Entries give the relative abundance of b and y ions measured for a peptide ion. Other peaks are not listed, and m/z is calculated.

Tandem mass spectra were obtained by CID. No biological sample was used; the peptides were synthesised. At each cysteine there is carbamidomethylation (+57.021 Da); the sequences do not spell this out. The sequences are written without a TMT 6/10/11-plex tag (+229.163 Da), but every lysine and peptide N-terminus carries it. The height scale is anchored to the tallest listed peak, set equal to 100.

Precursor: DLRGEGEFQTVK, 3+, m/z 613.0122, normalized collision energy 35
307.695	9	b(3)(2+)
336.206	4	b(4)(2+)
345.197	54	b(1)
376.276	57	y(1)
400.727	34	b(5)(2+)
429.238	10	b(6)(2+)
458.281	6	b(2)
475.344	46	y(2)
493.759	42	b(7)(2+)
567.293	19	b(8)(2+)
576.392	75	y(3)
614.382	3	b(3)
631.322	37	b(9)(2+)
681.846	18	b(10)(2+)
690.378	4	y(10)(2+)
704.450	19	y(4)
731.380	12	b(11)(2+)
746.920	100	y(11)(2+)
800.446	4	b(5)
851.519	30	y(5)
857.468	1	b(6)
980.561	1	y(6)
986.510	7	b(7)
1037.583	15	y(7)
1133.579	4	b(8)
1223.647	4	y(9)
1261.637	3	b(9)
1461.754	1	b(11)

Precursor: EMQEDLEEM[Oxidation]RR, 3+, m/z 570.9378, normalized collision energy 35
239.631	8	y(3)(2+)
304.153	8	y(4)(2+)
425.216	100	y(6)(2+)
482.729	25	y(7)(2+)
490.253	8	b(2)
618.312	8	b(3)
747.354	25	b(4)
768.847	8	b(10)(2+)
862.381	92	b(5)

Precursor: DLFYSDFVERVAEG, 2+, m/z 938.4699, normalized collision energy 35
345.197	31	b(1)
458.281	23	b(2)
531.289	17	y(5)
554.767	4	y(10)(2+)
605.350	27	b(3)
660.331	10	y(6)
751.380	33	b(10)(2+)
759.400	15	y(7)
766.375	4	y(13)(2+)
768.413	23	b(4)
800.914	12	b(11)(2+)
836.433	42	b(12)(2+)
855.445	8	b(5)
900.954	15	b(13)(2+)
906.468	100	y(8)
970.472	58	b(6)
1021.495	4	y(9)
1108.527	12	y(10)
1117.540	4	b(7)
1216.609	8	b(8)
1271.590	10	y(11)
1345.651	4	b(9)
1418.659	4	y(12)
1531.743	6	y(13)

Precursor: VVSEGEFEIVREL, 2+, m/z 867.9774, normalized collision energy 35
329.239	50	b(1)
417.246	9	y(3)
428.307	42	b(2)
515.339	21	b(3)
516.314	19	y(4)
517.779	3	y(8)(2+)
629.398	48	y(5)
644.382	48	b(4)
701.403	15	b(5)
737.909	86	b(11)(2+)
758.441	11	y(6)
802.430	50	b(12)(2+)
830.446	85	b(6)
905.509	61	y(7)
977.514	26	b(7)
1034.552	7	y(8)
1091.573	84	y(9)
1106.557	95	b(8)
1219.641	35	b(9)
1220.616	35	y(10)
1307.648	77	y(11)
1318.709	20	b(10)
1406.716	100	y(12)

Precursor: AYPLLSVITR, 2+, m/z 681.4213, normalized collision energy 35
276.167	1	y(2)
301.207	29	b(1)
389.251	1	y(3)
464.271	38	b(2)
488.319	2	y(4)
561.323	3	b(3)
575.351	7	y(5)
674.407	7	b(4)
688.435	4	y(6)
787.492	14	b(5)
801.519	4	y(7)
874.524	14	b(6)
898.572	100	y(8)
973.592	14	b(7)
1061.635	37	y(9)
1086.676	11	b(8)
1187.724	8	b(9)